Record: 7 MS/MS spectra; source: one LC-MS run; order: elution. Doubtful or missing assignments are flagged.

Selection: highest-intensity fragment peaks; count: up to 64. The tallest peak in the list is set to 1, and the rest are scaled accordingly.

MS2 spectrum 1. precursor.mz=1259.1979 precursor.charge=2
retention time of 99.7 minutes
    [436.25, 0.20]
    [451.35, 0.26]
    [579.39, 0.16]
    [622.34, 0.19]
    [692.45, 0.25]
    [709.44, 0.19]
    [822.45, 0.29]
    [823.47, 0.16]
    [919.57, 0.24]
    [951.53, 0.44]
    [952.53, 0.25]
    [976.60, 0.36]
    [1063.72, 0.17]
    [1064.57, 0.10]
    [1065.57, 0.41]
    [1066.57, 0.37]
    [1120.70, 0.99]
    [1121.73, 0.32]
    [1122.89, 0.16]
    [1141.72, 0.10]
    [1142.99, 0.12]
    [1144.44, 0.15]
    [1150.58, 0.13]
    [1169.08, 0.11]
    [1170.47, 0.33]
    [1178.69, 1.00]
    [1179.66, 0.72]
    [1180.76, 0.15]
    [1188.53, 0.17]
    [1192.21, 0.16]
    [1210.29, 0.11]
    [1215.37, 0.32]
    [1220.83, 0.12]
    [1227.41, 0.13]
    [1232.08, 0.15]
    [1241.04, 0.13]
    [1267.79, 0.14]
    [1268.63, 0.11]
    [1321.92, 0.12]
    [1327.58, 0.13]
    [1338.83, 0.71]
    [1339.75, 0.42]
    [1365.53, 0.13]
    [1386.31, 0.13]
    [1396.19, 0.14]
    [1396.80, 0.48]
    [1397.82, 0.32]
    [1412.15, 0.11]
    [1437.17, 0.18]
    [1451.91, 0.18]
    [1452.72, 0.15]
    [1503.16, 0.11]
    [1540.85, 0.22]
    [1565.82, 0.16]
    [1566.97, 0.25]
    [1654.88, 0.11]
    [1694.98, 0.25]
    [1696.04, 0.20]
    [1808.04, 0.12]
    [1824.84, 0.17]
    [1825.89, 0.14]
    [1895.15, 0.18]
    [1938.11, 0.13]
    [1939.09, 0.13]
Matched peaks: b1 436.25; y1 451.35; y2 579.39; b2 622.34; y3 692.45; b3 709.44; b4 822.45; b4+i 823.47; y6 919.57; b5 951.53; b5+i 952.53; y7 976.60; y8 1063.72; y8+i 1064.57; b6 1065.57; y9 1120.70; y9+i 1121.73; a7 1150.58; b7 1178.69; b7+i 1179.66; y10 1267.79; y10+i 1268.63; y11 1338.83; y11+i 1339.75; b9 1396.80; b9+i 1397.82; y12 1451.91; y12+i 1452.72; b11 1540.85; y13 1565.82; b13 1654.88; y14 1694.98; y14+i 1696.04; y15 1808.04; b15 1824.84; b15+i 1825.89; y16 1895.15; b16 1938.11; b16+i 1939.09
Proposed peptides:
1. (+304.21)-MWSIENIAFGSGGGLLQK(+304.21) via the M+1 peak, probability 0.99

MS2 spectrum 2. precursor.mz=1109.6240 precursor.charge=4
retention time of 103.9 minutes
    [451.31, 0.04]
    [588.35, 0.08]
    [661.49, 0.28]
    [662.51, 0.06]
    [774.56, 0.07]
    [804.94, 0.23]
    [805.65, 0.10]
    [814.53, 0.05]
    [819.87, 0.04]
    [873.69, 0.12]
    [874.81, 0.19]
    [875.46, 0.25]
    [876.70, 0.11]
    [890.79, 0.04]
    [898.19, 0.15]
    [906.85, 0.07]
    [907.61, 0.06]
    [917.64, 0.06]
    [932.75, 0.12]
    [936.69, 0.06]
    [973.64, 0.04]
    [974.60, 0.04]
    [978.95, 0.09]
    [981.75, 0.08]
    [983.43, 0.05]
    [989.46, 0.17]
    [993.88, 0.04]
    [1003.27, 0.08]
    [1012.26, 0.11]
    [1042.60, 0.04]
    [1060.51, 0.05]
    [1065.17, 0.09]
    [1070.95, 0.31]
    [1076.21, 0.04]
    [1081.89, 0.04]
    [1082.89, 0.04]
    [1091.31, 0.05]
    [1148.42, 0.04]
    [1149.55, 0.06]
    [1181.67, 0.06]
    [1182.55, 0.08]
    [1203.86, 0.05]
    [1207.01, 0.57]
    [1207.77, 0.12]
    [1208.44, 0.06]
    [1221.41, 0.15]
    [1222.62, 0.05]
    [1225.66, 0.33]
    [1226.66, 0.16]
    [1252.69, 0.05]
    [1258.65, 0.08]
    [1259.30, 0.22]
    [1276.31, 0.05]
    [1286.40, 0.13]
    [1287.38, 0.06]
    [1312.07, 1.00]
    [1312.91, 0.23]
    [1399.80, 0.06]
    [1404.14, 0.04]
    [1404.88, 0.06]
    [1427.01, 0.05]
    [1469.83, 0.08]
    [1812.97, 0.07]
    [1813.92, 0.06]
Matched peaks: y1 451.31; y3 661.49; y3+i 662.51; y4 774.56; y19(3+) 804.94; y5 873.69; y14(2+) 932.75; y25(3+) or y15(2+) 989.46; b17(2+) 1012.26; b18(2+) 1060.51; y27(3+) 1070.95; y31(3+) 1203.86; y19(2+) 1207.01; b9 1225.66; b9+i 1226.66; b22(2+) 1286.40; y21(2+) 1312.07; b11 1469.83; b15 1812.97; b15+i 1813.92
Proposed peptides:
1. (+304.21)-LSSSFGNLDPFGTGQPLPPLQIPQQTAQHSIVLPLK(+304.21) via the M+1 peak, probability 0.90

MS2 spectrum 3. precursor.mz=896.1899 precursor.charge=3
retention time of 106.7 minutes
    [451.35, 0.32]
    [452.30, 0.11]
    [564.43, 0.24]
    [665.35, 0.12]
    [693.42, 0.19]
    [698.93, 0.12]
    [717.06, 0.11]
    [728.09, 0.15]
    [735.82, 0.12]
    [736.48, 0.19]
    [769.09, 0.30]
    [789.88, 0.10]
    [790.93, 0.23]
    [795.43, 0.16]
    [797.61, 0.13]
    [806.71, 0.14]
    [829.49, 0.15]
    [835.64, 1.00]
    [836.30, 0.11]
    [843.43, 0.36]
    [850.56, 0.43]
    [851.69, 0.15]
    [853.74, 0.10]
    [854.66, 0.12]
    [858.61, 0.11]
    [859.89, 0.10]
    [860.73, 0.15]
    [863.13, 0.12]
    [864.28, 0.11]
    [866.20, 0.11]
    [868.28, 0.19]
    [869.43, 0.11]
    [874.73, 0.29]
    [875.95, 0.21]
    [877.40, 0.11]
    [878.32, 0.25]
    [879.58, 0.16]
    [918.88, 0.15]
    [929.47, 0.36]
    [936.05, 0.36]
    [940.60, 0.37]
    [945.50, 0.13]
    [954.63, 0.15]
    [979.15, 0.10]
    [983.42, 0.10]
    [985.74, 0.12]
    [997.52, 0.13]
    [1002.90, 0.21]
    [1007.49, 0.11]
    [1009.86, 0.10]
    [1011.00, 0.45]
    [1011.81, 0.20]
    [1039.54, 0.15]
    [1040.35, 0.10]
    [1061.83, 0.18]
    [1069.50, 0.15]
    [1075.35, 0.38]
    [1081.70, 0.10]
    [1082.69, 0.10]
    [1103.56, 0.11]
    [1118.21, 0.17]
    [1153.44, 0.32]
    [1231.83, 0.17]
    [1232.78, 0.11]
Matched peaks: y1 451.35; y1+i 452.30; y2 564.43; y3 693.42; y9(2+) 728.09; b5 850.56; b5+i 851.69; b14(2+) 940.60; y15(2+) 1011.00; b16(2+) 1061.83; y6 1081.70; b17(2+) 1118.21; b9 1231.83; b9+i 1232.78
Proposed peptides:
1. (+304.21)-IFTALPLGNPIYQM(+15.99)LELK(+304.21) via the M+1 peak, probability 0.80

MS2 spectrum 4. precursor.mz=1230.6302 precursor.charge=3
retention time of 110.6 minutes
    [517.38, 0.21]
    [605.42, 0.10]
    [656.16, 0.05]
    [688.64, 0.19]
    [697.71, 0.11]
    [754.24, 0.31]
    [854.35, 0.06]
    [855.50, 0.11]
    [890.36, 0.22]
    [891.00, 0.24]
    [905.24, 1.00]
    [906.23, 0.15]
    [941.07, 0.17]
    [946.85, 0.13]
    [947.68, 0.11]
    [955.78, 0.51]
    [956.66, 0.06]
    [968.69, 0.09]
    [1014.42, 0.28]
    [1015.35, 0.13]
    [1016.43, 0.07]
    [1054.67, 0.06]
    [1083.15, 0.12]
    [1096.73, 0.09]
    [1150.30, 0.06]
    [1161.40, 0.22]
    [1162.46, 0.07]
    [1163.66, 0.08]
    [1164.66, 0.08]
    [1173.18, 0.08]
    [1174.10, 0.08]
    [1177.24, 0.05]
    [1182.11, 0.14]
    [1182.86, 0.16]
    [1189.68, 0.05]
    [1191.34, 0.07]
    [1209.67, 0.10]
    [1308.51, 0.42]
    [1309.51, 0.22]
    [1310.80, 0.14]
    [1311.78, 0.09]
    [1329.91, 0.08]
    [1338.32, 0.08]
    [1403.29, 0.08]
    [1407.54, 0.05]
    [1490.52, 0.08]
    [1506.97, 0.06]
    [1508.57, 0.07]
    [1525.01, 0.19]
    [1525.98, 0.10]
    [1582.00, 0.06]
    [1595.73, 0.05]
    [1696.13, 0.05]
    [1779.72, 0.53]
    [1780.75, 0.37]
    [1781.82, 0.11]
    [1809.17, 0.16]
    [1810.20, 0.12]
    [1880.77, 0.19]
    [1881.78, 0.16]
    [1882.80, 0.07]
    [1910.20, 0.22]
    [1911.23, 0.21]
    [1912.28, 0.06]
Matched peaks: b2 517.38; b8(2+) 605.42; y6 854.35; b5 855.50; y14(2+) 890.36; b14(2+) 905.24; y15(2+) 941.07; b15-H2O(2+) 946.85; b15(2+) 955.78; b6 968.69; y7 1014.42; y7+i 1015.35; y17(2+) 1054.67; y18(2+) 1083.15; b7 1096.73; y8 1161.40; y8+i 1162.46; b20(2+) 1191.34; b8 1209.67; y9 1308.51; y9+i 1309.51; b9 1310.80; b9+i 1311.78; b22(2+) 1338.32; y10 1407.54; y11-H2O 1490.52; b11-H2O 1506.97; y11 1508.57; b11 1525.01; b11+i 1525.98; b12 1582.00; y12 1595.73; b13 1696.13; y14 1779.72; y14+i 1780.75; b14 1809.17; b14+i 1810.20; y15 1880.77; y15+i 1881.78; b15 1910.20; b15+i 1911.23
Proposed peptides:
1. (+304.21)-LVPLQIQLTTLGNLTPSSTVFFC(+57.02)C(+57.02)DM(+15.99)QER via the M+1 peak, probability 0.99

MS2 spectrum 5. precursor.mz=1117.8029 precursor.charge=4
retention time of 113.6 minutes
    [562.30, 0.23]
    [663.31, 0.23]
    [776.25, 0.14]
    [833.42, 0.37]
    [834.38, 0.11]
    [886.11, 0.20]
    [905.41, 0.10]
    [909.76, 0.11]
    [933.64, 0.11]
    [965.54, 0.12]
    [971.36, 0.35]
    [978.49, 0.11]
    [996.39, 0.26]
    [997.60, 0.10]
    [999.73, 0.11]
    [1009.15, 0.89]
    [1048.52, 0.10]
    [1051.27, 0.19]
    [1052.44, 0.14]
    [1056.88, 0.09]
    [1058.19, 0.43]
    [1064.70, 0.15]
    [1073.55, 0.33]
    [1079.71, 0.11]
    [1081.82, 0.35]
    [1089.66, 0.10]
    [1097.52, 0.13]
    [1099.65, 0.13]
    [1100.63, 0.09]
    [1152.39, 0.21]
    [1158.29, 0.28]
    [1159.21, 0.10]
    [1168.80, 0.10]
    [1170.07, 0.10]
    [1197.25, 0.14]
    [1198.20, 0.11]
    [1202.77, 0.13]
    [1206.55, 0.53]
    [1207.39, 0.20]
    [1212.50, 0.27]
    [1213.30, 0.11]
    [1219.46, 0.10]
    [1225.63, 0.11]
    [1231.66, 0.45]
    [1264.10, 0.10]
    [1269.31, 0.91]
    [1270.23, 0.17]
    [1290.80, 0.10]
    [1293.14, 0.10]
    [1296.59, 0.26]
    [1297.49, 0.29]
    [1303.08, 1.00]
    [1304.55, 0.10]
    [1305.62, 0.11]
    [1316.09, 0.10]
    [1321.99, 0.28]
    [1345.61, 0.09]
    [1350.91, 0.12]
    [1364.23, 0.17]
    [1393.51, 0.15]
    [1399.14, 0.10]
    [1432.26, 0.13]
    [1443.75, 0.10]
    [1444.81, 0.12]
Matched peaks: y5 or b2 562.30; y6 663.31; y7 776.25; y8 833.42; y8+i 834.38; b23(3+) 971.36; y9-H2O 978.49; y9 996.39; b24(3+) 1009.15; b25(3+) 1058.19; b26(3+) 1081.82; y10 1097.52; y11 1225.63; b30(3+) 1231.66; b31(3+) 1269.31; y12 1296.59; y35(3+) or b32(3+) 1303.08; b22(2+) 1399.14; y13 1443.75
Proposed peptides:
1. (+304.21)-C(+57.02)PHPLTFDVNNPLHLDYVM(+15.99)AAANLFAQTYGLTGSQDR via the M+1 peak, probability 0.95

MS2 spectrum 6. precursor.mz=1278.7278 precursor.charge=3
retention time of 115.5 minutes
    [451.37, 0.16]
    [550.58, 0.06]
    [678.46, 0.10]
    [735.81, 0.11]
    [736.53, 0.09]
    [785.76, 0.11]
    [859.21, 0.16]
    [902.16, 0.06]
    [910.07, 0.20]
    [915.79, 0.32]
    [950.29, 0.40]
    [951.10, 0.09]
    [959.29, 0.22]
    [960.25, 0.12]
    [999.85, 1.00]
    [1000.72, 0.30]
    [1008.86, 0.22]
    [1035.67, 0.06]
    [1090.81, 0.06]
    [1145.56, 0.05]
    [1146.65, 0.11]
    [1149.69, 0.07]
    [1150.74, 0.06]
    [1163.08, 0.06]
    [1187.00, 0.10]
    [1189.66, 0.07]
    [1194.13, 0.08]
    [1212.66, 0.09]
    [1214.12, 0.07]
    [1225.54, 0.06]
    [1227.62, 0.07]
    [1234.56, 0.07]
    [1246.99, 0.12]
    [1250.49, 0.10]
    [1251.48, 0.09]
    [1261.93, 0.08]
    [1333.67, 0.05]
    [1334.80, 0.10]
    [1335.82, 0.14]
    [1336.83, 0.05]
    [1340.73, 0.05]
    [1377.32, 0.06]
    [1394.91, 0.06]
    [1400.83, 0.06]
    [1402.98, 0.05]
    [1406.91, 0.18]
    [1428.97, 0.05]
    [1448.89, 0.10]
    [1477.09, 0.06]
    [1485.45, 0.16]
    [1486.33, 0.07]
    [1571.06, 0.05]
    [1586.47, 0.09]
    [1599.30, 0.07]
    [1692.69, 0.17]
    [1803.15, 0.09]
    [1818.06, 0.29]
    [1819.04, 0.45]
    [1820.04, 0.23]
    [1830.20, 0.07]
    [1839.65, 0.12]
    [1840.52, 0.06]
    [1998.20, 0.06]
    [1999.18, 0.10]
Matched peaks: y1 451.37; y2 550.58; b7(2+) 678.46; b8(2+) 735.81; b9(2+) 785.76; b10(2+) 859.21; y14(2+) 910.07; b11(2+) 915.79; b12(2+) 959.29; b13-H2O(2+) 999.85; b13(2+) 1008.86; y7 1035.67; b17(2+) 1250.49; y10 1335.82; y10+i 1336.83; b21(2+) 1428.97; y11 1448.89; b22(2+) 1485.45; b24(2+) 1586.47; y24(2+) 1599.30; b26(2+) 1692.69; y14 1819.04; y14+i 1820.04; b11 1830.20; b13-H2O 1998.20; b13-NH3 1999.18
Proposed peptides:
1. (+304.21)-GLYGIK(+304.21)DDVFLSVPC(+57.02)ILGQN(+0.98)GISDLVK(+304.21), probability 0.90
2. (+304.21)-GLYGIK(+304.21)DDVFLSVPC(+57.02)ILGQ(+0.98)NGISDLVK(+304.21), probability 0.05
The fragments leave the site open.
Error: +3.8 ppm

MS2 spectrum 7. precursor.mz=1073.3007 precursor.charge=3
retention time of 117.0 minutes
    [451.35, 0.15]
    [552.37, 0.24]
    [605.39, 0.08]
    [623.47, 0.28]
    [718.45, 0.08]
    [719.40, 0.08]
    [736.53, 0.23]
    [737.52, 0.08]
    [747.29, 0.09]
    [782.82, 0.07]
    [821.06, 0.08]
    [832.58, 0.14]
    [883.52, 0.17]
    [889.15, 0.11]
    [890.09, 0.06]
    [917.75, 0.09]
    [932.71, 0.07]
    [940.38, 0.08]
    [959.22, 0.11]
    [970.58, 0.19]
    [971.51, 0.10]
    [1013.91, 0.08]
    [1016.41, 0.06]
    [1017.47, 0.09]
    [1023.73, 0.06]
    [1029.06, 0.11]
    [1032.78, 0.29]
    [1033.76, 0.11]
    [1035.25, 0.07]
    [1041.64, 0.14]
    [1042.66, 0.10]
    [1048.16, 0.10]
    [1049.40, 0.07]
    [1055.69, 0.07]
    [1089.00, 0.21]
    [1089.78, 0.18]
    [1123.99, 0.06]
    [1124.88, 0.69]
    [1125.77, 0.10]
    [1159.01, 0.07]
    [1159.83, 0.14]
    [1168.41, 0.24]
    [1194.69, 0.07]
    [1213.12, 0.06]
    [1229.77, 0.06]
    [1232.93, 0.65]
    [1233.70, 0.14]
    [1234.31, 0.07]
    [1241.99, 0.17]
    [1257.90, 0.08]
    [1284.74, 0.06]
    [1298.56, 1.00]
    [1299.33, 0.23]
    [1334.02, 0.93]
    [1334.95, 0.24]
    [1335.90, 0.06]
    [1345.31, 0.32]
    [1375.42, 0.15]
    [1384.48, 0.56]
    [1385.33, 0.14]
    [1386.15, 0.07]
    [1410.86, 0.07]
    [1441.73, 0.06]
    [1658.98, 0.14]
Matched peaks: y1 451.35; y2 552.37; y3-H2O 605.39; y3 623.47; y4-H2O 718.45; y4-NH3 719.40; y4 736.53; y4+i 737.52; b11(2+) 832.58; y5 883.52; b12(2+) 889.15; b13(2+) 932.71; b14-H2O(2+) 959.22; y6 970.58; y6+i 971.51; b15(2+) 1032.78; y7 1041.64; y7+i 1042.66; b16(2+) 1089.00; b17(2+) 1124.88; b18(2+) 1168.41; b19-H2O(2+) 1232.93; b19(2+) 1241.99; y20-H2O(2+) 1284.74; b20(2+) 1298.56; b21(2+) 1334.02; b22-H2O(2+) 1375.42; b22(2+) 1384.48; y11 1441.73
Proposed peptides:
1. (+304.21)-VLDK(+304.21)DGVSAAVISAELASFLATK(+304.21), probability 0.99
Error: +0.4 ppm

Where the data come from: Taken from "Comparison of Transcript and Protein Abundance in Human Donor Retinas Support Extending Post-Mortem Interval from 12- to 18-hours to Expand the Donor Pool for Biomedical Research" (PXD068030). The analysed material came from Homo sapiens. The study tested whether extending the post-mortem interval from 12 to 18 hours changes transcript and protein abundance in human donor retinas. Paired eyes from 7 donors were used: the right eye retina was preserved at 12 hours and the left eye at 18 hours. Proteins were measured by TMTpro 16-plex quantitative proteomics, with all samples in one multiplex split into high-pH fractions. The sample: material: retina (macular punch inferior to fovea); mixed in multiplex: post-mortem interval 12 h and 18 h, 7 donors; fraction: high pH fraction 40% acetonitrile. Peptides were produced with trypsin as the protease. Instrument and fragmentation method: Orbitrap Eclipse, CID. Fragments were measured at unit resolution, so match them within 0.5 m/z.